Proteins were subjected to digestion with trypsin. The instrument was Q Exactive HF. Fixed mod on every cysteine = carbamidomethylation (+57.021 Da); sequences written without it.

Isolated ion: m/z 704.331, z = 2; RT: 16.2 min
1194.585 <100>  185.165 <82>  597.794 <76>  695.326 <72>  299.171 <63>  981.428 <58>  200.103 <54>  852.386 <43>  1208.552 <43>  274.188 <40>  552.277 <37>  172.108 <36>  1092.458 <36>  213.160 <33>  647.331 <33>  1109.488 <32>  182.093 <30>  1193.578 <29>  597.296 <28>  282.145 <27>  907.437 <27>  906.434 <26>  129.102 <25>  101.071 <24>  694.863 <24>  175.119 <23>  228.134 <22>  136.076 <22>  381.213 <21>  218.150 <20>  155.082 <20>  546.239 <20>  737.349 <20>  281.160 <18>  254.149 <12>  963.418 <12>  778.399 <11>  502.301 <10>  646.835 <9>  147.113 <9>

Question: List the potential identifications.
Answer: QAVQEDNAGNYAK
Match confidence: confident, 99%

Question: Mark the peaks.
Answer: 101.071 [a1]; 129.102 [y1-18]; 136.076 [Y immonium]; 147.113 [y1]; 172.108 [a2]; 182.093 [b2-18]; 200.103 [b2]; 218.150 [y2]; 228.134 [internal VQ]; 281.160 [b3-18]; 282.145 [b3-17]; 299.171 [b3]; 381.213 [y3]; 546.239 [y10-18^2]; 552.277 [y5]; 695.326 [precursor-18^2]; 852.386 [y8]; 963.418 [y9-18]; 981.428 [y9]; 1092.458 [y10-17]; 1109.488 [y10]; 1208.552 [y11]

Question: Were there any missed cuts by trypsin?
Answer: Count: 0.

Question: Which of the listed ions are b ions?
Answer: b2 and b3.

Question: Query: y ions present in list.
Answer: y1, y2, y3, y5, y8, y9, y10 and y11.